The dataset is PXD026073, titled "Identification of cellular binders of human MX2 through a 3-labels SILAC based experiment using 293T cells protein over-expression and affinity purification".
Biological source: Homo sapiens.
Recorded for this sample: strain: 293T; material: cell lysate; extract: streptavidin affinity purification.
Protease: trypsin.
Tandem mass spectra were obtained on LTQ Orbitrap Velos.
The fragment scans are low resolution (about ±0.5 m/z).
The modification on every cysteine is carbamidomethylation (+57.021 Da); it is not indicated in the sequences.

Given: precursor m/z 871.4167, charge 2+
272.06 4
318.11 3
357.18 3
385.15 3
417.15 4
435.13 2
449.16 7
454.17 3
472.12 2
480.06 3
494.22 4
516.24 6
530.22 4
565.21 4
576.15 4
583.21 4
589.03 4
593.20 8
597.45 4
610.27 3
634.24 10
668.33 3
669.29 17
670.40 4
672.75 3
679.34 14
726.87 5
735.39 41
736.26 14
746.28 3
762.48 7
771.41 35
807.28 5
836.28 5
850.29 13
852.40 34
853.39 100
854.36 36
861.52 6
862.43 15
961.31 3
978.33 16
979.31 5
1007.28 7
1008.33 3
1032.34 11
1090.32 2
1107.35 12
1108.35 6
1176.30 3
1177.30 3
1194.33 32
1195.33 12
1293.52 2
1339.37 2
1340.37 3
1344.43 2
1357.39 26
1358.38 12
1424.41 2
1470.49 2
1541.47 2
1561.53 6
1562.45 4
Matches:
- TVAIYSEQDTGQMHR[Label:13C(6)] (99%)
Modifications: a heavy SILAC label on R15 | Precursor mass error: -0.5 ppm | Organism: Homo sapiens | Residues the ladder does not order: T1-V2, G11-Q12
Fragment matches:
* 272.06 = b3
* 318.11 = y2
* 357.18 = a4
* 385.15 = b4
* 449.16 = y3
* 530.22 = b5-18
* 634.24 = y5
* 679.34 = y11^2+
* 735.39 = y6
* 736.26 = y6 iso1
* 746.28 = b7-18
* 771.41 = y13^2+
* 850.29 = y7
* 862.43 = parent-18^2+
* 961.31 = y8-17
* 978.33 = y8
* 1007.28 = b9
* 1008.33 = b9 iso1
* 1107.35 = y9
* 1176.30 = y10-18
* 1177.30 = y10-17
* 1194.33 = y10
* 1195.33 = y10 iso1
* 1293.52 = b12
* 1339.37 = y11-18
* 1340.37 = y11-17
* 1357.39 = y11
* 1358.38 = y11 iso1
* 1424.41 = b13
* 1470.49 = y12
* 1541.47 = y13
* 1561.53 = b14
* 1562.45 = b14 iso1